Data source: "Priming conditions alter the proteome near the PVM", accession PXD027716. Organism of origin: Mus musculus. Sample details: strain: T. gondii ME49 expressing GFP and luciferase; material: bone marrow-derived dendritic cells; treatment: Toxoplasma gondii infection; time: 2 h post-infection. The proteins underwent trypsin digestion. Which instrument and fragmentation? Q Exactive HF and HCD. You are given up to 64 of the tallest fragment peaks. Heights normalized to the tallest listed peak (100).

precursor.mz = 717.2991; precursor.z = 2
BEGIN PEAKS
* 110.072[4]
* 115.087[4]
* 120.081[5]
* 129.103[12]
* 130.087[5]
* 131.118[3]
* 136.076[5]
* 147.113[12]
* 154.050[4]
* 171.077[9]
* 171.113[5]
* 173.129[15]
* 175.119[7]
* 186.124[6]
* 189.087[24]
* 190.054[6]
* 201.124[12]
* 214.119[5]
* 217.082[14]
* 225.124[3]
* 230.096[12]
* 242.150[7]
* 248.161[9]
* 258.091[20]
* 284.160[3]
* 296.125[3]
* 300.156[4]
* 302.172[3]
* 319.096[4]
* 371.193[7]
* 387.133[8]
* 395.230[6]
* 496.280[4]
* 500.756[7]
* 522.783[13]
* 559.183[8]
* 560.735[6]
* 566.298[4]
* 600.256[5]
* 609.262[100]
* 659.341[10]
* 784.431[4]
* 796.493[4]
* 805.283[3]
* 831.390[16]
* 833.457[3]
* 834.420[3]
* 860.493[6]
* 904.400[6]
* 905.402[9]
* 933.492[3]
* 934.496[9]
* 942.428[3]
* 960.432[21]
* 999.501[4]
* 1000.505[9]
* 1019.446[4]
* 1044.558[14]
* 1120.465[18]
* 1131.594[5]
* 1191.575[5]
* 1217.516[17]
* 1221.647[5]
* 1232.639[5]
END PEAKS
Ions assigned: 147.113 y(1), 248.161 y(2), 395.230 y(3), 496.280 y(4), 659.341 y(5), 831.390 y(7), 960.432 y(8), 1120.465 y(9), 560.735 y(9) 2+, 1217.516 y(10), 609.262 y(10) 2+, 217.082 b(2), 129.103 y(1)-H2O, 130.087 y(1)-NH3, 942.428 y(8)-H2O, 600.256 y(10)-H2O 2+, 296.125 b(3)-H2O, 189.087 a(2), 230.096 internal PC[Carbamidomethyl]-CO, 258.091 internal PC[Carbamidomethyl], 387.133 internal EPC[Carbamidomethyl], 559.183 internal PC[Carbamidomethyl]EGD, 120.081 F immonium, 136.076 Y immonium
Peptide call: SEPC[Carbamidomethyl]EGDYTFTK
Match confidence: almost certain, 99%
Mods: carbamidomethylation on C4; Theoretical neutral mass: 1432.5817 Da; Precursor error: +1.4 ppm; Bonds covered: 9 of 11; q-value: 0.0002; Precursor neutral mass: 1432.584 Da; Order not shown by the fragments: S1-E2, G6-D7